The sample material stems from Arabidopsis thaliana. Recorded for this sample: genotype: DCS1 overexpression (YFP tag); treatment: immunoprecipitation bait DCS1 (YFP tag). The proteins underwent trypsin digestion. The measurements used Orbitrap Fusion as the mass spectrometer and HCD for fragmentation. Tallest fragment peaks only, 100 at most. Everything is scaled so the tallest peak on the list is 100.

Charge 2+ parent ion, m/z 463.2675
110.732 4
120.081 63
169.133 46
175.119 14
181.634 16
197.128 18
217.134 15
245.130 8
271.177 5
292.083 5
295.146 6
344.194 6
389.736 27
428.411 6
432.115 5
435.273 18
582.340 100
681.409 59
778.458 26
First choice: FPVFFIR, secure, 99%
Error: -1.8 ppm
Bonds covered: 5 of 6
Measured neutral mass: 924.520 Da
Identified fragments:
- 175.119: y1
- 435.273: y3
- 582.340: y4
- 681.409: y5
- 778.458: y6
- 389.736: y6++
- 245.130: b2
- 344.194: b3
- 271.177: y2-NH3
- 217.134: a2
- 169.133: int. PV-CO
- 197.128: int. PV
- 295.146: int. FF
- 120.081: F immonium